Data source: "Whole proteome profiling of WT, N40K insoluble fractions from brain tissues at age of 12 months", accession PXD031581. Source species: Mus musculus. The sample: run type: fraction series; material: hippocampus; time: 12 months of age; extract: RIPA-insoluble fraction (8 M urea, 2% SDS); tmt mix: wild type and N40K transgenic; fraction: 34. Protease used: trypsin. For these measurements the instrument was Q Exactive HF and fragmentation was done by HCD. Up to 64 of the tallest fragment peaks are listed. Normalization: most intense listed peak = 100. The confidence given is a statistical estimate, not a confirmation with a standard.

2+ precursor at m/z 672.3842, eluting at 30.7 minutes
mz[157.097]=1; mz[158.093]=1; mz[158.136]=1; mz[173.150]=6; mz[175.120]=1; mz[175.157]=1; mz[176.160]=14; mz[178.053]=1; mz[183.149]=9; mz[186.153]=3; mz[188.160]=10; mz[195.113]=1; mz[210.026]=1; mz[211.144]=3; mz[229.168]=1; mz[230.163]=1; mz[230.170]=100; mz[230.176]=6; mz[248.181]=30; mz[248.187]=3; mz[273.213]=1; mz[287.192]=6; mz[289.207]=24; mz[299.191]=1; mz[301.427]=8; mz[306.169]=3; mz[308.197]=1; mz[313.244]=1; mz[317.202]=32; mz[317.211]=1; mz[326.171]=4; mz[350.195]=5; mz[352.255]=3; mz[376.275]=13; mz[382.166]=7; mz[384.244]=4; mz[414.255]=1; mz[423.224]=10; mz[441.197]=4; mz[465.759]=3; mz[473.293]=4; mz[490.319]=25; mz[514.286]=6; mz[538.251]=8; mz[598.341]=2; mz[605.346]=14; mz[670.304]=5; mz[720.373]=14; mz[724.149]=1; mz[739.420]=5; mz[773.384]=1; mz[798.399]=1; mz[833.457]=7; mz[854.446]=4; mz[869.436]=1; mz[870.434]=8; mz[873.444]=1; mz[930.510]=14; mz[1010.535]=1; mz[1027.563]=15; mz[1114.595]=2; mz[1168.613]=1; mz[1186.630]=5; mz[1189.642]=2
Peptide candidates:
- [TMT6plex]-SPPLDDNK[TMT6plex] | 99%
PTMs: a TMT 6/10/11-plex tag on the N-terminus and a TMT 6/10/11-plex tag on K8; Formula: C53[13C]8H100N12[15N]2O19; Calculated mass: 1342.7498 Da; Protein: Complement C1q tumor necrosis factor-related protein 5 (C1qtnf5, Q8K479); Position in protein: 16-23; Taxon: Mus musculus; Neutral mass: 1342.754 Da; Order not shown by the fragments: none
Assignments: tag ion (230.170) | b1 (317.202) | y2 (490.319) | a1 (289.207) | y7 (1027.563) | y3 (605.346) | y4 (720.373) | y6 (930.510) | y1 (376.275) | int(PPLD) (423.224) | int(PPLDD) (538.251) | y5 (833.457) | y7²⁺ (514.286) | b5 (739.420) | int(PLDD) (441.197) | b6 (854.446) | y2-NH3 (473.293) | int(PLD) (326.171) | y6²⁺ (465.759) | int(PPL) (308.197) | b2 (414.255) | y7-NH3 (1010.535)